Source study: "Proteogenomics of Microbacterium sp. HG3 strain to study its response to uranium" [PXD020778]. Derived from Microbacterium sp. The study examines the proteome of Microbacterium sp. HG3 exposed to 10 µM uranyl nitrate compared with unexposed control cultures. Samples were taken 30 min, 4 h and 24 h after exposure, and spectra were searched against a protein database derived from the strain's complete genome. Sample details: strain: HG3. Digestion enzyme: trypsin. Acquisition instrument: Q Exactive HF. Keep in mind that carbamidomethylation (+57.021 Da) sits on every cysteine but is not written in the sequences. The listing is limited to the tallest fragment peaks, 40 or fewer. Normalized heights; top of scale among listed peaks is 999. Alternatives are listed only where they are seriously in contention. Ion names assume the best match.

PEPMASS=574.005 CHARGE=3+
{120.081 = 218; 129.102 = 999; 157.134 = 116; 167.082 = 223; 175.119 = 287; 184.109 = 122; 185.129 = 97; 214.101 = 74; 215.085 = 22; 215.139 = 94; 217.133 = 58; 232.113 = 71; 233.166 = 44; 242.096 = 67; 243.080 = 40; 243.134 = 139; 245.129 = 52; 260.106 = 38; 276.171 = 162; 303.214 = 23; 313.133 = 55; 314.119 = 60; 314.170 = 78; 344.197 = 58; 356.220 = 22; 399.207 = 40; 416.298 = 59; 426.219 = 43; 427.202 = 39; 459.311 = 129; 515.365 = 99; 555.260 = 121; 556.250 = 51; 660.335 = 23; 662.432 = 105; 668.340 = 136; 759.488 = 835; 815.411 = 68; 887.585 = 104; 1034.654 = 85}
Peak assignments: 175.119 y1 +R | 303.214 y2 +K | 416.298 y3 +I | 515.365 y4 +V | 662.432 y5 +F | 759.488 y6 +P | 887.585 y7 +K | 1034.654 y8 +F | 260.106 b2 +QM | 242.096 b2-H2O | 243.080 b2-NH3 | 313.133 b3-H2O | 314.119 b3-NH3 | 426.219 b4-H2O | 427.202 b4-NH3 | 555.260 b5-H2O | 556.250 b5-NH3 | 668.340 b6-H2O | 815.411 b7-H2O | 232.113 a2 | 157.134 int AL-CO | 185.129 int AL | 215.139 int LE-CO | 217.133 int PF-CO | 243.134 int LE | 245.129 int PF | 276.171 int FK | 314.170 int ALE | 344.197 int PFV | 356.220 int LEL | 120.081 immonium F
Proposed peptides:
#1 QMALELFKPFVIKR - almost certain
Molecular formula: C82H134N20O18S
Monoisotopic mass: 1718.9906 Da
Share of listed intensity explained: 68%
Cleavages seen: 9 of 13
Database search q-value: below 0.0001
Observed mass: 1718.993 Da
Order not shown by the fragments: Q1-M2, A3-L6